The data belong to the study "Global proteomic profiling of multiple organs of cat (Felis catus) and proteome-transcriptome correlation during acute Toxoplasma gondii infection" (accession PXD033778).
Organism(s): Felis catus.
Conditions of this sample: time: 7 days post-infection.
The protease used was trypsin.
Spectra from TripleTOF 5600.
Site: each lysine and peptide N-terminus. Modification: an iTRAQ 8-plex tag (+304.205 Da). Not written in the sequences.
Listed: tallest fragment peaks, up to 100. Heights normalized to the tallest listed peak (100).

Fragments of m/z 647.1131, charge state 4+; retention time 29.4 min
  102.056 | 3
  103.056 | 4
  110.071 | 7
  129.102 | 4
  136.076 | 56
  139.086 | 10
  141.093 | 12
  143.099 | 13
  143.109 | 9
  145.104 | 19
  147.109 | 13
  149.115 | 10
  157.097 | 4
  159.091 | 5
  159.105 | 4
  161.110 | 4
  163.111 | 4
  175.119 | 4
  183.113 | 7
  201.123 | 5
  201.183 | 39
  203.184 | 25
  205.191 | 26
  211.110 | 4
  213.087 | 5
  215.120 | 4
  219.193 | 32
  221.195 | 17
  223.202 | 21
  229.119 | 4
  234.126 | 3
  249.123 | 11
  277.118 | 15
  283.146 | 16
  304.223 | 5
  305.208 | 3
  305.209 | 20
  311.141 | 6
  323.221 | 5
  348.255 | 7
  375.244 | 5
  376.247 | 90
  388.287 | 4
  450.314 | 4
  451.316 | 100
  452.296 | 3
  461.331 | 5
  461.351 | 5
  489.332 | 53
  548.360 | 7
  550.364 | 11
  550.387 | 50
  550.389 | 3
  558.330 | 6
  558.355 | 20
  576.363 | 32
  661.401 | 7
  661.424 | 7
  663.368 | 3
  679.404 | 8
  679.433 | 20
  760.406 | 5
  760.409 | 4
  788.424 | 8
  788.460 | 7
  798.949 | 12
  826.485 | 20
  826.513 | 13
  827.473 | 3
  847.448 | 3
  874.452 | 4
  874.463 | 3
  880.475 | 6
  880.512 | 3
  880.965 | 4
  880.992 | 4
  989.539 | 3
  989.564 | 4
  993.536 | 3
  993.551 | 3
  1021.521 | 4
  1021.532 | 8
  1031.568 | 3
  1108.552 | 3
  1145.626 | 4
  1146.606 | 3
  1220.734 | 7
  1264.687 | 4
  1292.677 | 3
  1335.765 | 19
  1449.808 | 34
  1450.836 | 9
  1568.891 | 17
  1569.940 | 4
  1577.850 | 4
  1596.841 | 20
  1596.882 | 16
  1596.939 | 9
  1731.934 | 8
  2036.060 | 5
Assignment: AISPDKDNFYFEVK
Confidence: near certain, 99%
Mods: only the fixed ones | Elemental formula: C99[13C]21H185N26[15N]3O33 | Intensity explained: 57% | Bond coverage: 12 of 13 | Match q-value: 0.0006 | Protein's organism: Felis catus
Explained peaks:
imm. E	102.056
imm. Y	136.076
internal IS-H2O	183.113
internal IS	201.123
internal PD	213.087
internal EV	229.119
internal FE-CO	249.123
internal FE	277.118
internal FY-CO	283.146
tag ion	305.209
internal FY	311.141
a1	348.255
b1	376.247
y1	451.316
a2	461.331
b2	489.332
y2	550.387
b3-H2O	558.355
b3	576.363
y3-H2O	661.424
y3	679.433
internal PDKD	760.409
b5	788.460
b9^2+	798.949
y4	826.485
internal PDKDN	874.452
b10^2+	880.475
y5	989.564
internal PDKDNF	1021.521
b6	1220.734
b7	1335.765
b8	1449.808
a9	1568.891
b9	1596.882
b12	2036.060